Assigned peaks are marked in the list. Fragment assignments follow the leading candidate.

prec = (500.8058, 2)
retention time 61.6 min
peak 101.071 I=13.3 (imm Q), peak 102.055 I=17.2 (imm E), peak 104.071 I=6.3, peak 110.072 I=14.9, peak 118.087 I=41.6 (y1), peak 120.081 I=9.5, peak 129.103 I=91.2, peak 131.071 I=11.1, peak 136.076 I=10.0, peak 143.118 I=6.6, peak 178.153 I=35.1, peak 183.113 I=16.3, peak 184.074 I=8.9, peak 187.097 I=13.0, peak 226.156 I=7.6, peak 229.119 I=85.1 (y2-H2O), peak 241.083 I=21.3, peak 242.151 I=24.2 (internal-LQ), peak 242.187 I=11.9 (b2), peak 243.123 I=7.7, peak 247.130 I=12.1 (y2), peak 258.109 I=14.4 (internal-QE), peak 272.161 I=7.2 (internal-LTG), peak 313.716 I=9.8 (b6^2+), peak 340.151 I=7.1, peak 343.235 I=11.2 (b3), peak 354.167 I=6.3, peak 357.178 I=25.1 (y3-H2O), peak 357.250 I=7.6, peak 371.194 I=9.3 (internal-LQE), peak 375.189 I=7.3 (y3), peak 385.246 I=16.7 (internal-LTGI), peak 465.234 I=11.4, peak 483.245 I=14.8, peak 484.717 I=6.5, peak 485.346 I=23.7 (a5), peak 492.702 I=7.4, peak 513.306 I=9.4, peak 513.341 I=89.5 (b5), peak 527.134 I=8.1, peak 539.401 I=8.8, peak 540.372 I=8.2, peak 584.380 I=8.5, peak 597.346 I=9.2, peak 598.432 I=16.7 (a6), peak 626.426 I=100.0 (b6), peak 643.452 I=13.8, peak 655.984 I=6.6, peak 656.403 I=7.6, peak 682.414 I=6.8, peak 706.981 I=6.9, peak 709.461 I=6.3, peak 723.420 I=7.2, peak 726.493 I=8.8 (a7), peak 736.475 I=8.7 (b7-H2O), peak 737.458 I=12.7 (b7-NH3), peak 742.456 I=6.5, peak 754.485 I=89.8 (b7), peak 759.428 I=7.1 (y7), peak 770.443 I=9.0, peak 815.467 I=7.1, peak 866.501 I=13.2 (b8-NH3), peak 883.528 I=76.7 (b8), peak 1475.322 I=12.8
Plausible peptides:
  KLTGILQEV | confident
Modifications: none; Formula: C45H81N11O14; Error: +0.6 ppm; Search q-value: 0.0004; Protein: Kinesin-like protein KIF1C (KIF1C, O43896); Residues whose order the peaks leave open: K1-L2, G4-I5

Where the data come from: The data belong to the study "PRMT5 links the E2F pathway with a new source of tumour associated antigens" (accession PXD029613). The sample under study is from Homo sapiens. Enzyme: none (no digestion step). Source instrument: Orbitrap Fusion Lumos.